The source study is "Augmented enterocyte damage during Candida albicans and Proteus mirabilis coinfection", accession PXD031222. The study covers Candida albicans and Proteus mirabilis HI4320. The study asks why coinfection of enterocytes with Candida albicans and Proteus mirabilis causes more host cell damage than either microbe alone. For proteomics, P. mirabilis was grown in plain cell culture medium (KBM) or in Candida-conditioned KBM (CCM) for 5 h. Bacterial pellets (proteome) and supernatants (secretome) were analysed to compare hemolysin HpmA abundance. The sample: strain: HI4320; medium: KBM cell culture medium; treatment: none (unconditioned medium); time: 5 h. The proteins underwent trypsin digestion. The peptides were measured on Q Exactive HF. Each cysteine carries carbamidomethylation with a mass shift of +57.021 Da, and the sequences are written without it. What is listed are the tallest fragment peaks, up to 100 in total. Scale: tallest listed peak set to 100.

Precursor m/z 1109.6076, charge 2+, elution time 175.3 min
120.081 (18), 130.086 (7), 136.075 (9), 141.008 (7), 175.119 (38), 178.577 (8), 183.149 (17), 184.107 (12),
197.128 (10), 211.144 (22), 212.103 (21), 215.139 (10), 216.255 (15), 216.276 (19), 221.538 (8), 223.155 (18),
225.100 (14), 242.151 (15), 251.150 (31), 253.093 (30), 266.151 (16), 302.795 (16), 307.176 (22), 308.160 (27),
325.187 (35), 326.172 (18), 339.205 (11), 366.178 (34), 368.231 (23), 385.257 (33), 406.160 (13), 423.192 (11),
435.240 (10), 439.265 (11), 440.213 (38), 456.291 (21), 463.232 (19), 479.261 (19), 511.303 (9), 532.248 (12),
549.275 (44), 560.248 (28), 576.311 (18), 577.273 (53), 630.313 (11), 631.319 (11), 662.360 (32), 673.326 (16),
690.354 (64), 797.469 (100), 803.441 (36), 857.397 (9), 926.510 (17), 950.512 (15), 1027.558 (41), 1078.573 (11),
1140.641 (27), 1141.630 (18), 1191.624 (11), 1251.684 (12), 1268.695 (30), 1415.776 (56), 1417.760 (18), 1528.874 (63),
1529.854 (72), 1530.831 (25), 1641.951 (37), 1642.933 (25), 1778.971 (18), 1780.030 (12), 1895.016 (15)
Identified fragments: 175.119 = y1 +R, 385.257 = y3 +PI, 456.291 = y4 +A, 797.469 = y7 +PLM, 926.510 = y8 +E, 1027.558 = y9 +T, 1140.641 = y10 +L, 1268.695 = y11 +Q, 1415.776 = y12 +F, 1528.874 = y13 +L, 1641.951 = y14 +L, 1778.971 = y15 +H, 212.103 = b2 +NP, 325.187 = b3 +I, 440.213 = b4 +D, 577.273 = b5 +H, 690.354 = b6 +L, 803.441 = b7 +L, 950.512 = b8 +F, 1078.573 = b9 +Q, 368.231 = y3-NH3, 439.265 = y4-NH3, 1251.684 = y11-NH3, 307.176 = b3-H2O, 308.160 = b3-NH3, 423.192 = b4-NH3, 560.248 = b5-NH3, 673.326 = b6-NH3, 184.107 = a2, 549.275 = a5, 662.360 = a6, 183.149 = internal PI-CO, 197.128 = internal LT-H2O, 211.144 = internal PI, 215.139 = internal LT, 223.155 = internal HL-CO, 225.100 = internal DH-CO, 242.151 = internal QL, 251.150 = internal HL, 253.093 = internal DH, 326.172 = internal PID, 366.178 = internal IDH, 463.232 = internal PIDH, 479.261 = internal IDHL, 511.303 = internal HLLF, 576.311 = internal PIDHL, 120.081 = imm F
Potential peptides:
1) NPIDHLLFQLTEPLMAPIR	0.99
Chemical formula: C102H164N26O27S | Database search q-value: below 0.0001 | Protein match: Membrane protein (PMI0334, B4EUR6) | Protein positions: 129-147 | Protein's organism: Proteus mirabilis